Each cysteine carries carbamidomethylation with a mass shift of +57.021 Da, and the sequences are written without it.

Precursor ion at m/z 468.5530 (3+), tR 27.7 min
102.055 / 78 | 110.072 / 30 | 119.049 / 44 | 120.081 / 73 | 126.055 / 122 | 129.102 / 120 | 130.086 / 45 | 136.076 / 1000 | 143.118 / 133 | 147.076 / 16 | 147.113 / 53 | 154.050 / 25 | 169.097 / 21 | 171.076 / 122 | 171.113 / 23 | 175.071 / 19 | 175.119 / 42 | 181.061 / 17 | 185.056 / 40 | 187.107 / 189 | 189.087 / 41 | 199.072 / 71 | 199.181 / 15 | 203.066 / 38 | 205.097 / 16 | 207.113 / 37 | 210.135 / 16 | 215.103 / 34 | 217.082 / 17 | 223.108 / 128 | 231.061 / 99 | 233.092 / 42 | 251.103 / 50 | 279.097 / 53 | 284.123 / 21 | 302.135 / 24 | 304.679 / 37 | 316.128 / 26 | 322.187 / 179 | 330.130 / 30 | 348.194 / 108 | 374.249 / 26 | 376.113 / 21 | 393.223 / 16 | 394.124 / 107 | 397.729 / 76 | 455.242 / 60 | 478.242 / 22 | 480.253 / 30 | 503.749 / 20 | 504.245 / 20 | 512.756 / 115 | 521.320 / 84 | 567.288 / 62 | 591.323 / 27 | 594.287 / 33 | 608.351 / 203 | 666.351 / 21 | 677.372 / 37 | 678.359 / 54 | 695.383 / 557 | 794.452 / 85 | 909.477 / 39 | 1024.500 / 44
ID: ESYDDVSSFRAK
Posterior probability: 99%
Modifications: none | Matched intensity: 79% | Bonds covered: 9 of 11 | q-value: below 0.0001 | Neutral mass: 1402.637 Da
Ion assignments:
a1 102.06
imm(F) 120.08
y1-H2O 129.10
y1-NH3 130.09
imm(Y) 136.08
internal-SS-CO 147.08
y1 147.11
internal-VS-H2O 169.10
internal-SS 175.07
internal-VS 187.11
a2 189.09
b2-H2O 199.07
internal-DD-CO 203.07
internal-DV 215.10
b2 217.08
internal-SY-CO 223.11
internal-DD 231.06
internal-SY-H2O 233.09
internal-SY 251.10
internal-YD 279.10
internal-DVS-H2O 284.12
internal-DVS 302.14
y5^2 304.68
internal-DDV 330.13
y6^2 348.19
y3 374.25
internal-YDD 394.12
y7^2 397.73
y8^2 455.24
internal-SSFR 478.24
y9-H2O^2 503.75
y9-NH3^2 504.25
y9^2 512.76
y4 521.32
y5-NH3 591.32
y10^2 594.29
y5 608.35
y6-H2O 677.37
y6-NH3 678.36
y6 695.38
y7 794.45
y8 909.48
y9 1024.50

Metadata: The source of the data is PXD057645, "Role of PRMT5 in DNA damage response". Sample organism: Homo sapiens. The protease here was trypsin. Mass spectrometer Orbitrap Exploris 240, fragmentation HCD.